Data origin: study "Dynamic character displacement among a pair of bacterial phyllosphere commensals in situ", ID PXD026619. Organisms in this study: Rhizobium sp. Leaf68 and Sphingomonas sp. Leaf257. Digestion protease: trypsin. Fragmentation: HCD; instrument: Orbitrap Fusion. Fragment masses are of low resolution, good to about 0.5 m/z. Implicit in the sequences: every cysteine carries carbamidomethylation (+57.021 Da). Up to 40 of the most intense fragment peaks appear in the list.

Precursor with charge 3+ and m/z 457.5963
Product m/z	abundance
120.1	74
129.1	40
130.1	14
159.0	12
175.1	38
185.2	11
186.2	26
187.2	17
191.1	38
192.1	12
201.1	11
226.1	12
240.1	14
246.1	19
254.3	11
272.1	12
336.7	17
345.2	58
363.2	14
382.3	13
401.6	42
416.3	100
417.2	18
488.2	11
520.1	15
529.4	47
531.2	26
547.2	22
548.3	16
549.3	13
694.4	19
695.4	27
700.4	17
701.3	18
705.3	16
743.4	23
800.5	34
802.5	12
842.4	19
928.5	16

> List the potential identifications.
AGSVQKGDVLAVAR
ID confidence: 0.99

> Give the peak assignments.
b2 at 129.1, y1 at 175.1, y2 at 246.1, y3 at 345.2, b8-H2O++ or y7-H2O++ at 363.2, y4 at 416.3, y4 isotope at 417.2, y5 at 529.4, b8 or y7 at 743.4, y8 at 800.5, b9 at 842.4, y9 at 928.5

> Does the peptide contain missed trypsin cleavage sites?
Yes: after K6 (1 in all).

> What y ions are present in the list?
y1, y2, y3, y4, y5, y8 and y9.

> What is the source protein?
Cyclic pyranopterin monophosphate synthase (moaC, A0A7Y7QSF7, Sphingomonas sanguinis), residues 46 to 59.